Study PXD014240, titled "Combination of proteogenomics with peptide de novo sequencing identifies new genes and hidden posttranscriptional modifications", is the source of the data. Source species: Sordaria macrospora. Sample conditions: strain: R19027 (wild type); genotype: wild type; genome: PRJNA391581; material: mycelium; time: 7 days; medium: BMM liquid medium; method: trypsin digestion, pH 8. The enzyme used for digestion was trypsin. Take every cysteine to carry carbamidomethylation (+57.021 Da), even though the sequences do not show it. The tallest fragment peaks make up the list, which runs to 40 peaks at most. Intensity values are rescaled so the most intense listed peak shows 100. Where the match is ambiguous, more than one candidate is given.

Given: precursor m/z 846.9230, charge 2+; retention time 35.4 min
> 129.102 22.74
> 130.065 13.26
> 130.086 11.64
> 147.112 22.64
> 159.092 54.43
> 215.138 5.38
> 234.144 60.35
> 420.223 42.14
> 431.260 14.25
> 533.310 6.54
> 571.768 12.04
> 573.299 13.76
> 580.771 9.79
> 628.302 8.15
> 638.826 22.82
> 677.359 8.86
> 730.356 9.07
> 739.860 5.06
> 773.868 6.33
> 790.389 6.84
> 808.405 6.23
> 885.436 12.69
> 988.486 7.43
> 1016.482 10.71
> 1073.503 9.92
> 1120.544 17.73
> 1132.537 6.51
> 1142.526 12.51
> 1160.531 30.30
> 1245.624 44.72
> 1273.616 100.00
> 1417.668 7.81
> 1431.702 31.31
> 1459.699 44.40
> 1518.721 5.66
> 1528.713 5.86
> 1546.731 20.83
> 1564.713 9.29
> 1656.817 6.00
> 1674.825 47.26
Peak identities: y1 = 147.112 | y2 = 234.144 | y3 = 420.223 | y4 = 533.310 | y6 = 677.359 | y7 = 808.405 | y10 = 1120.544 | y11++ = 638.826 | y13++ = 739.860 | b2 = 215.138 | b5 = 573.299 | b8 = 885.436 | b9 = 1016.482 | b10 = 1073.503 | b11 = 1160.531 | b11++ = 580.771 | b12 = 1273.616 | b13 = 1459.699 | b13++ = 730.356 | b14 = 1546.731 | b14++ = 773.868 | y1-H2O = 129.102 | y1-NH3 = 130.086 | b11-H2O = 1142.526 | b11-H2O++ = 571.768 | b12-H2O++ = 628.302 | b14-H2O = 1528.713 | a9 = 988.486 | a11 = 1132.537 | a12 = 1245.624 | a13 = 1431.702 | imm(W) = 159.092
Leading candidate: LTSDRPSQMGSLWSK, probability 99%
Mods: none; Calculated monoisotopic mass: 1691.8301 Da; Error: +0.8 ppm; Share of listed intensity explained: 86%; Backbone bonds with an ion: 10 of 14; Protein match: L-type lectin-like domain-containing protein (SMACR_07079, A0A8S8ZP51); Organism: Sordaria macrospora; Precursor neutral mass: 1691.831 Da; Residues the ladder does not order: L1-T2, S3-D4, P6-Q8